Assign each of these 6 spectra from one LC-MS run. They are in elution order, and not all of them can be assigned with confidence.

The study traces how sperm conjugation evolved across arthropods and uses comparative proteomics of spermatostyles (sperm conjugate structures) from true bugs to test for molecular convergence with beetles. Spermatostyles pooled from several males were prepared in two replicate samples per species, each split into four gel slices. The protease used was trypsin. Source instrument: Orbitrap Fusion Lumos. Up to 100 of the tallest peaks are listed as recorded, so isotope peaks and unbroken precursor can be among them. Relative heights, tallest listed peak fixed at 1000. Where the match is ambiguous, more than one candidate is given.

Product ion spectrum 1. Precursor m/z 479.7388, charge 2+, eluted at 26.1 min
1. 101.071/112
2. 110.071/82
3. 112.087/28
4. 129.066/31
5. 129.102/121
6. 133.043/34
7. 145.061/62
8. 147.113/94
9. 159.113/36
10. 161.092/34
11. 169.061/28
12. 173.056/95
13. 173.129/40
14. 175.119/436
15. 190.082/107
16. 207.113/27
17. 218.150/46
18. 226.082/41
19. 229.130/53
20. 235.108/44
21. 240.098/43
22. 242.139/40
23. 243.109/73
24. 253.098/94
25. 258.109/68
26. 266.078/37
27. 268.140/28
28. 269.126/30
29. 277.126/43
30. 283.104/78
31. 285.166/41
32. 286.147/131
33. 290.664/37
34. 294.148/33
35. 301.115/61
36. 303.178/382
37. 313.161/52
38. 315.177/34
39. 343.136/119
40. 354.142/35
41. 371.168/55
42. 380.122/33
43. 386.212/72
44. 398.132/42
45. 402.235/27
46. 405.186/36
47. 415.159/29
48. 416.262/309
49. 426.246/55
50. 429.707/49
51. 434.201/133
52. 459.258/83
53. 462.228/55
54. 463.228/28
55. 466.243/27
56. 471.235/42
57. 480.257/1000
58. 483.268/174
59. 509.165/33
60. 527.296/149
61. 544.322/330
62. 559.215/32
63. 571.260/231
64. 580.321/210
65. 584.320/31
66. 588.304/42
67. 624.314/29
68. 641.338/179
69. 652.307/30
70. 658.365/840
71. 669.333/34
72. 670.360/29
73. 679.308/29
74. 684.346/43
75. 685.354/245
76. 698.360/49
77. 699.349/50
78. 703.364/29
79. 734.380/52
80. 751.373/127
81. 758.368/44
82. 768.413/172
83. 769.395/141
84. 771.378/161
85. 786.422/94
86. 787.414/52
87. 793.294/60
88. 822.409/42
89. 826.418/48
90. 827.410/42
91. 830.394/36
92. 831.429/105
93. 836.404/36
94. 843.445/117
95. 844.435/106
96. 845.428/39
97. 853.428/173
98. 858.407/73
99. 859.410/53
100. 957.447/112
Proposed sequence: N(deam)GQNQIQR (prob. 98%)
Fragment matches: 101.071 is imm Q, 112.087 is imm R-NH3, 145.061 is a(2)+, 173.056 is b(2)+, 175.119 is y(1)+, 243.109 is internal QN, 283.104 is b(3)-H2O+, 285.166 is y(2)-H2O+, 301.115 is b(3)+, 303.178 is y(2)+, 371.168 is internal QNQ, 398.132 is b(4)-NH3+, 415.159 is b(4)+, 416.262 is y(3)+, 527.296 is y(4)-NH3+, 544.322 is y(4)+, 641.338 is y(5)-NH3+, 658.365 is y(5)+, 769.395 is y(6)-NH3+, 786.422 is y(6)+, 826.418 is y(7)-NH3+, 843.445 is y(7)+

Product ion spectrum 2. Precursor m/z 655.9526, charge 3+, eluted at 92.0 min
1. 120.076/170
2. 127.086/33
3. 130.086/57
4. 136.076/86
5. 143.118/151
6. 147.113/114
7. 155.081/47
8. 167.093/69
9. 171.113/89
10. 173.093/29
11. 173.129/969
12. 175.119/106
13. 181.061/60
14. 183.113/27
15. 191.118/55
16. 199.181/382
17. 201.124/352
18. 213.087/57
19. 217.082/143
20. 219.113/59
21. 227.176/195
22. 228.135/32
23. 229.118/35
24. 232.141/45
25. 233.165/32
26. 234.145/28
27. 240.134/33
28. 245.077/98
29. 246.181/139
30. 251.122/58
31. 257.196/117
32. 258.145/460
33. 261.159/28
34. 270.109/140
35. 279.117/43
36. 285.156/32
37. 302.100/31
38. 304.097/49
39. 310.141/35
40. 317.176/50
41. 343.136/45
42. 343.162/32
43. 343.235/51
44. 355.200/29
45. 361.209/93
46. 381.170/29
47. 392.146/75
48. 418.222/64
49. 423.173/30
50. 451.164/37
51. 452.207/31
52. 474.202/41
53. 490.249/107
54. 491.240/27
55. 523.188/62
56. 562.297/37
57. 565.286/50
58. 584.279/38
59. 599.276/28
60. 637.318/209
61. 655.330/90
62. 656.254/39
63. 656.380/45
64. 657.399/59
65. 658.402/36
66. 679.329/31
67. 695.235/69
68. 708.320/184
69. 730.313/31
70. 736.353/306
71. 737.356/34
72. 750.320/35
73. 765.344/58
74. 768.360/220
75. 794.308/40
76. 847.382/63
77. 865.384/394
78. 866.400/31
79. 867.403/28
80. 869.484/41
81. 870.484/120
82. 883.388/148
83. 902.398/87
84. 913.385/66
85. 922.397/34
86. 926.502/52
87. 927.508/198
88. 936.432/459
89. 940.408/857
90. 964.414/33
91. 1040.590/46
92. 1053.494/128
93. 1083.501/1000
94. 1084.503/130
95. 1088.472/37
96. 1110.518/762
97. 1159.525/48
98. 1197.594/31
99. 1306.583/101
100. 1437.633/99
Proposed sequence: DEGNIMFAWH(cam)PDDFSK (prob. 40%)
Fragment matches: 130.086 is y(1)-NH3+, 147.113 is y(1)+, 217.082 is a(2)+, 234.145 is y(2)+, 245.077 is b(2)+, 302.100 is b(3)+, 708.320 is y(6)+, 902.398 is y(7)+, 1088.472 is y(8)+, 1159.525 is y(9)+, 1306.583 is y(10)+, 1437.633 is y(11)+

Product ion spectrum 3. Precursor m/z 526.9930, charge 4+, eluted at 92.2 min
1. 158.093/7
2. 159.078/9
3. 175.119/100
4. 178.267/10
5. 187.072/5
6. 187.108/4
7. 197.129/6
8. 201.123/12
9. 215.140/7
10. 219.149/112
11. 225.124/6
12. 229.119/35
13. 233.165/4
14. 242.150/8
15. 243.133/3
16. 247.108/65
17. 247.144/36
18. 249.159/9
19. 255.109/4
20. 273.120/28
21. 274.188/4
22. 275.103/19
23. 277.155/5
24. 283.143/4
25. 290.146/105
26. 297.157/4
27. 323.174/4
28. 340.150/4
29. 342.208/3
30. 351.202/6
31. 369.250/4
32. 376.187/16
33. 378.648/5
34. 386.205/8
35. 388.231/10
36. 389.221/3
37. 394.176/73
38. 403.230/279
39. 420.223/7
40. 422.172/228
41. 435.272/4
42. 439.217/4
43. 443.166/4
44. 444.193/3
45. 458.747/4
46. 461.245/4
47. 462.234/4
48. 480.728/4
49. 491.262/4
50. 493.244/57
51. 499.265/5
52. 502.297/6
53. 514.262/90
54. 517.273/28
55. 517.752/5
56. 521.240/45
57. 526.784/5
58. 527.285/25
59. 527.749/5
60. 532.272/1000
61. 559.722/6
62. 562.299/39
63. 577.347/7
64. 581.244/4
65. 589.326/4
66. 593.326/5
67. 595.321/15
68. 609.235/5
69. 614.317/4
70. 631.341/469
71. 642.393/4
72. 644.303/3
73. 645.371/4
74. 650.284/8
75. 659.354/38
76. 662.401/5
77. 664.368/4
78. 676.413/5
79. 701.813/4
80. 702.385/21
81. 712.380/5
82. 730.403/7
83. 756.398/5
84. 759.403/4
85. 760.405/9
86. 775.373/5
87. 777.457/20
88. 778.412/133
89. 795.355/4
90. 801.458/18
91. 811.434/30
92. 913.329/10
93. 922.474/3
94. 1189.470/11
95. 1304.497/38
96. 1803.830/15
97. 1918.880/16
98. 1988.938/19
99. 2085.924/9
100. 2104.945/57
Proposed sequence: DADFSPIEYLDVGKENVR with a calcium ion in place of two protons (+37.947 Da) (unlocalised) (prob. 40%)
Fragment matches: 158.093 is y(1)-NH3+, 159.078 is a(2)+, 175.119 is y(1)+, 187.072 is b(2)+, 274.188 is y(2)+, 388.231 is y(3)+, 458.747 is y(8)++, 499.265 is y(4)-H2O+, 517.273 is y(4)+, 645.371 is y(5)+, 702.385 is y(6)+, 801.458 is y(7)+, 913.329 is b(8)+, 1189.470 is b(10)+, 1304.497 is b(11)+, 1803.830 is y(15)+, 1918.880 is y(16)+, 2104.945 is precursor+

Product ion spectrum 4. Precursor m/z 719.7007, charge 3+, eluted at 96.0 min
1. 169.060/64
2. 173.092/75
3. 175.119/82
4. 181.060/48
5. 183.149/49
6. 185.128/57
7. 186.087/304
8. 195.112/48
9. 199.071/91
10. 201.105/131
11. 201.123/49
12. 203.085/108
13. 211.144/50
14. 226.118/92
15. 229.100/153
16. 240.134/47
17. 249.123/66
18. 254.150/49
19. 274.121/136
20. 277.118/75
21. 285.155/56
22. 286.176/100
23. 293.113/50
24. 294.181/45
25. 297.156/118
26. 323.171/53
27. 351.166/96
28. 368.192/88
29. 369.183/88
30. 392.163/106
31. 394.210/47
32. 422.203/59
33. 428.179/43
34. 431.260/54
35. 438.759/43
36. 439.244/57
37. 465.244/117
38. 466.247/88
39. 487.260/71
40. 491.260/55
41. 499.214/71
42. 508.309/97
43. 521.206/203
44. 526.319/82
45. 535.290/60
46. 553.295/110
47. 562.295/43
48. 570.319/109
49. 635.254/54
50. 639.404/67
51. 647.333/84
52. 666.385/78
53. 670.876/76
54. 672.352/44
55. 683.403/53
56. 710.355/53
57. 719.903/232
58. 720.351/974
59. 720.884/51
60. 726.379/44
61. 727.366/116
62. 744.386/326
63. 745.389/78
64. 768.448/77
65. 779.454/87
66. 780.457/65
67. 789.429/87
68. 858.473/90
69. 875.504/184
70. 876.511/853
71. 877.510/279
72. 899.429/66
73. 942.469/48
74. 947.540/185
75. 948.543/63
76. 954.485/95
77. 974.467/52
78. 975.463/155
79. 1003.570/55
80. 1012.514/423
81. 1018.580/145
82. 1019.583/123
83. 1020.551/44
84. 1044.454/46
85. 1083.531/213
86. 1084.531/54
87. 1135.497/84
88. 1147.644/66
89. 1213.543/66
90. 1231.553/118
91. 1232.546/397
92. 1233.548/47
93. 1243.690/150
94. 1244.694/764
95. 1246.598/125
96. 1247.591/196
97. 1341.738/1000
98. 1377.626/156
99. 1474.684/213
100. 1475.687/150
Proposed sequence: ANVTALLPMYEN(-nh3)LPSENAVK (prob. 70%)
Fragment matches: 169.060 is b(2)-NH3+, 186.087 is b(2)+, 285.155 is b(3)+, 286.176 is internal TAL, 368.192 is b(4)-H2O+, 392.163 is internal PMY, 428.179 is internal PSEN, 431.260 is y(4)+, 499.214 is internal PSENA, 521.206 is internal PMYE, 553.295 is b(6)-NH3+, 570.319 is b(6)+, 647.333 is y(6)+, 666.385 is b(7)-NH3+, 683.403 is b(7)+, 726.379 is y(7)-H2O+, 727.366 is y(7)-NH3+, 744.386 is y(7)+, 745.389 is y(7)+ iso1, 954.485 is y(9)+, 1083.531 is y(10)+, 1084.531 is y(10)+ iso1, 1246.598 is y(11)+, 1377.626 is y(12)+, 1474.684 is y(13)+, 1475.687 is y(13)+ iso1

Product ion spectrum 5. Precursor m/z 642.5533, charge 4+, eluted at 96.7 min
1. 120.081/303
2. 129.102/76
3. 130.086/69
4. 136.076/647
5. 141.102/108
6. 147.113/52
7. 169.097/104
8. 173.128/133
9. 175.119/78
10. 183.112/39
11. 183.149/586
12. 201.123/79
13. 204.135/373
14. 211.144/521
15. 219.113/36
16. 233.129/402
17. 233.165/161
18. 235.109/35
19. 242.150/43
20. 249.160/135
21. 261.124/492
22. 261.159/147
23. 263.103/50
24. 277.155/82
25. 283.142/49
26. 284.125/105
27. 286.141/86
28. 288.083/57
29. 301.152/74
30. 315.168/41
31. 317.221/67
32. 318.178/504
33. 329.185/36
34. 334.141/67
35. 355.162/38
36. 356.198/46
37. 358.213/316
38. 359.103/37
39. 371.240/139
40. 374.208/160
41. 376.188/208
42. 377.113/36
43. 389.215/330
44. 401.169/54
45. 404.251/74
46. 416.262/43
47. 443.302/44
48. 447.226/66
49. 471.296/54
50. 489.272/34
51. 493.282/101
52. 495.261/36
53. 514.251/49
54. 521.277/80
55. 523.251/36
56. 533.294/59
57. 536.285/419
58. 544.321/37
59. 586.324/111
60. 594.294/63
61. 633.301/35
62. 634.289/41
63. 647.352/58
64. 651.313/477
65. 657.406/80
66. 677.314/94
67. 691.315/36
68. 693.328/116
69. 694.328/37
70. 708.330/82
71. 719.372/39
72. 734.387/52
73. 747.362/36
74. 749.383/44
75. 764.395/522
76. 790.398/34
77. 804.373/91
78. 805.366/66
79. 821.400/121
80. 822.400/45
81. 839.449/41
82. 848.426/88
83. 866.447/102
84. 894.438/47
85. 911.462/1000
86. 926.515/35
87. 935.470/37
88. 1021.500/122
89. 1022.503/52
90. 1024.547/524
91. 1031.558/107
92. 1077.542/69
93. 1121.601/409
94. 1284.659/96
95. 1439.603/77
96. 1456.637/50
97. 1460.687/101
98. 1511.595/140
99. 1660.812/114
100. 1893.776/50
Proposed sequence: unassigned

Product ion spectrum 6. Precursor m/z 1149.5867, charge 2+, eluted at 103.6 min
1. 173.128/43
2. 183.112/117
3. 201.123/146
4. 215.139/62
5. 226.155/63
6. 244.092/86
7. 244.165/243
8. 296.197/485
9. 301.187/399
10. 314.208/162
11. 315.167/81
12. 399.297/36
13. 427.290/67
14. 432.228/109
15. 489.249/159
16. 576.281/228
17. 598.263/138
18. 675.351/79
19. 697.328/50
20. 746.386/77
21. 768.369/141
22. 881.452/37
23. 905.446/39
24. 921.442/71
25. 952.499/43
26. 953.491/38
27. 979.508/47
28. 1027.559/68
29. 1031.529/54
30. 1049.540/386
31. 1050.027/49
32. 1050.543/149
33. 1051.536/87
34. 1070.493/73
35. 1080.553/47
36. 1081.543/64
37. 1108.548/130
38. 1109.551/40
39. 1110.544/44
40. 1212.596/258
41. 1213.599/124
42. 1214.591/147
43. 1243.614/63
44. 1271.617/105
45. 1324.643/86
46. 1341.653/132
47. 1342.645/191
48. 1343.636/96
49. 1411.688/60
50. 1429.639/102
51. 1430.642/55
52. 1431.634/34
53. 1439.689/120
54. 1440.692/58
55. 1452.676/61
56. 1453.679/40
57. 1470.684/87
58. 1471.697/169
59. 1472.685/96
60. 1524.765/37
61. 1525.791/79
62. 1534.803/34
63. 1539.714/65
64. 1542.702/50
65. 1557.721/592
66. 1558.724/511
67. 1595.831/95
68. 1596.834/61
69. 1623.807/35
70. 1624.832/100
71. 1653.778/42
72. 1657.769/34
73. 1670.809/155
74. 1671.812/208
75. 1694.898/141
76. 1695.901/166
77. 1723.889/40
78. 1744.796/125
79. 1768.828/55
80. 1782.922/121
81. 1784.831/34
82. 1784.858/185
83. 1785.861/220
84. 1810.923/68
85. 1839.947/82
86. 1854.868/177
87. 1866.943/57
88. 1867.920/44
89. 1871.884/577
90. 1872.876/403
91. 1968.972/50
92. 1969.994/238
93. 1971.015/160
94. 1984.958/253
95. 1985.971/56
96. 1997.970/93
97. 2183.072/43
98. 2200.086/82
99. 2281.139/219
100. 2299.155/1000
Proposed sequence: VTLLSNLSEEYPAIAVSGMGPK with a sodium ion in place of a proton (+21.982 Da) (unlocalised) (prob. 90%)
Fragment matches: 173.128 is a(2)+, 183.112 is b(2)-H2O+, 201.123 is b(2)+, 215.139 is internal TL, 226.155 is y(2)-H2O+, 244.165 is y(2)+, 296.197 is b(3)-H2O+, 301.187 is y(3)+, 314.208 is b(3)+, 315.167 is internal LSN, 399.297 is a(4)+, 427.290 is b(4)+, 432.228 is y(4)+, 489.249 is y(5)+, 576.281 is y(6)+, 675.351 is y(7)+, 746.386 is y(8)+, 1027.559 is y(11)+, 1049.540 is y(20)++, 1080.553 is a(10)+, 1108.548 is b(10)+, 1109.551 is b(10)+ iso1, 1243.614 is a(11)+, 1271.617 is b(11)+, 1341.653 is y(13)+, 1342.645 is y(13)+ iso1, 1439.689 is b(13)+, 1440.692 is b(13)+ iso1, 1452.676 is y(14)-H2O+, 1453.679 is y(14)-H2O+ iso1, 1470.684 is y(14)+, 1539.714 is y(15)-H2O+, 1557.721 is y(15)+, 1558.724 is y(15)+ iso1, 1595.831 is a(15)+, 1596.834 is a(15)+ iso1, 1623.807 is b(15)+, 1653.778 is y(16)-NH3+, 1670.809 is y(16)+, 1671.812 is y(16)+ iso1, 1784.858 is y(17)+, 1785.861 is y(17)+ iso1, 1854.868 is y(18)-NH3+, 1866.943 is b(18)+, 1871.884 is y(18)+, 1872.876 is y(18)+ iso1, 1969.994 is a(19)+, 1984.958 is y(19)+, 1985.971 is y(19)+ iso1, 1997.970 is b(19)+